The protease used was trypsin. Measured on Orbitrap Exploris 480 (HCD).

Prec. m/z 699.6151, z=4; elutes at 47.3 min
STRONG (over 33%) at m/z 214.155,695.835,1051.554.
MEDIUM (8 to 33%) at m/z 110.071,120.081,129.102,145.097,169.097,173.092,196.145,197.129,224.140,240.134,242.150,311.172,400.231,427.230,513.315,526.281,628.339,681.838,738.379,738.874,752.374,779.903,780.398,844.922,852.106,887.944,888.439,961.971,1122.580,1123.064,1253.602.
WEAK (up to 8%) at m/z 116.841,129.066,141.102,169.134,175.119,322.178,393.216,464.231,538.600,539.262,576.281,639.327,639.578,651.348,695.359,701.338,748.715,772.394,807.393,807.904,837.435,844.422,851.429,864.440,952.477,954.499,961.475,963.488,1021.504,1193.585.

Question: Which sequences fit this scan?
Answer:
1. QLPAAAPDKTEVTGDHIPTPQDLPQR - 0.99

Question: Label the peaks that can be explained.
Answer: y9 (1051.554); a2 (214.155); y24+++ (852.106); y7++ (427.230); b2 (242.150); imm(H) (110.071); b2-H2O (224.140); PAAA internal (311.172); y9++ (526.281); y4 (513.315); b15-H2O++ (738.874); y3 (400.231); b11 (1122.580); PAA internal (240.134); PA internal (169.097); y5 (628.339); y20+++ (748.715); b16-H2O++ (807.393); b19-NH3++ (963.488); y17++ (952.477); y15++ (837.435); y24++++ isotope (639.578); precursor-NH3++++ (695.359); y21+++ (772.394); b4-NH3 (393.216); y24++++ (639.327); b3-NH3 (322.178); PA-CO internal (141.102); y8 (954.499); b17-NH3++ (864.440); y11++ (651.348); y1 (175.119)